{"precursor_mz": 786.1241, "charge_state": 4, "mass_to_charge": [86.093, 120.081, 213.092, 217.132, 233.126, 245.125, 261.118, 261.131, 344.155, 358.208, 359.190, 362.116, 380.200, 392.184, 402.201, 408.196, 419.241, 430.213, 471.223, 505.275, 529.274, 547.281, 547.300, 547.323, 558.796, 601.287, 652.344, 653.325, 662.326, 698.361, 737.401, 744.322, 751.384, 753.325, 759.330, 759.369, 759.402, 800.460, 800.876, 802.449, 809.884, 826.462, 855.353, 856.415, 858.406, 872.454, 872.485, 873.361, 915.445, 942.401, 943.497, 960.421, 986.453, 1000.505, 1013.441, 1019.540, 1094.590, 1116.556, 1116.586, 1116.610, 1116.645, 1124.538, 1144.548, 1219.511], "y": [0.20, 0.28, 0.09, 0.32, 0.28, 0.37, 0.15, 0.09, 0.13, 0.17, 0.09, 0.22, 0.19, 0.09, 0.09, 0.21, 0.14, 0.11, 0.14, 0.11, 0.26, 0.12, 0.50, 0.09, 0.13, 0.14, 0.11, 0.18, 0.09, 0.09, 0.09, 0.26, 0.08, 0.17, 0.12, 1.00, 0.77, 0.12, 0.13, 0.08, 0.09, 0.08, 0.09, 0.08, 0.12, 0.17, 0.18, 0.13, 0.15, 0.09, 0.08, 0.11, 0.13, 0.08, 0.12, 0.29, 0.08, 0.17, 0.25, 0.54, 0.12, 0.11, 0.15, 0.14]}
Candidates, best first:
1. NSC[+57.0215]ISGERGEEQSAIPYFPFIPDQPFR	very likely
Mods: carbamidomethylation on C3 | Chemical formula: C140H205N37O44S | Mass error: +0.4 ppm | Matched intensity: 38% | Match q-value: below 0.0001 | Species: Homo sapiens | Order not shown by the fragments: N1-C3, I4-E11, Q12-A14, I15-F18, P25-R27
Fragment matches: imm L/I = 86.09; imm F = 120.08; b3 = 362.12; y6++ = 380.20; internal PYF = 408.20; y3 = 419.24; y4 = 547.30; y9++ = 558.80; y5 = 662.33; b14-H2O++ = 744.32; b14++ = 753.33; y6 = 759.37; y7 = 872.45; b18++ = 1013.44; y8 = 1019.54; y9 = 1116.59; b11 = 1219.51

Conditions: The sample originates from Homo sapiens. Proteolysis was carried out with trypsin. Spectra were acquired on TripleTOF 5600.